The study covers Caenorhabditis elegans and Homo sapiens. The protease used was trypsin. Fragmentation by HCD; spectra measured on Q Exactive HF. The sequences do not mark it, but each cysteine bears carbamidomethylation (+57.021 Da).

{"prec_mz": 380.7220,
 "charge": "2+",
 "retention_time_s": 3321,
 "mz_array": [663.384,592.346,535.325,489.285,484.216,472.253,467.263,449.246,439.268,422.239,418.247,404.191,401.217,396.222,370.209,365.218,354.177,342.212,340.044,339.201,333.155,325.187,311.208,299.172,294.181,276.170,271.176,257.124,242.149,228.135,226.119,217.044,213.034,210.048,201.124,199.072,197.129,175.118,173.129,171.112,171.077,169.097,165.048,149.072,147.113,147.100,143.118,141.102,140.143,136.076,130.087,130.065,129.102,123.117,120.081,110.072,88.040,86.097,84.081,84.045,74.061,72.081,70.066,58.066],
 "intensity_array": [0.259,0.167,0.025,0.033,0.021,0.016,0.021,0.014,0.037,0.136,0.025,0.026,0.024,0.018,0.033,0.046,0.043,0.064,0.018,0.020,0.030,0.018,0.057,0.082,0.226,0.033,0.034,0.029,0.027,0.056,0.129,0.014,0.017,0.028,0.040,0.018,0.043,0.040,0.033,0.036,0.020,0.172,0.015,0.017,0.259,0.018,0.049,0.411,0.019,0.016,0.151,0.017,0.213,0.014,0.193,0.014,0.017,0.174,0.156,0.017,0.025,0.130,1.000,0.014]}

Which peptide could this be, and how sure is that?
PAGIGAFK
Est. probability: 0.99

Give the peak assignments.
70.07 -> P immonium, 84.08 -> K-NH3 immonium, 86.10 -> L/I immonium, 120.08 -> F immonium, 129.10 -> y_1-H2O, 130.09 -> y_1-NH3, 141.10 -> a_2, 143.12 -> internal-GI-CO, 147.11 -> y_1, 169.10 -> b_2, 171.11 -> internal-GI, 226.12 -> b_3, 228.14 -> internal-GIG, 242.15 -> internal-AGI, 276.17 -> y_2-H2O, 294.18 -> y_2, 299.17 -> internal-AGIG, 311.21 -> a_4, 339.20 -> b_4, 365.22 -> y_3, 396.22 -> b_5, 422.24 -> y_4, 439.27 -> a_6, 449.25 -> b_6-H2O, 467.26 -> b_6, 535.33 -> y_5, 592.35 -> y_6, 663.38 -> y_7

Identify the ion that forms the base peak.
m/z 70.066 is labelled P immonium, which refers to the immonium ion of proline.

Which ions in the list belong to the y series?
y1, y2, y3, y4, y5, y6 and y7.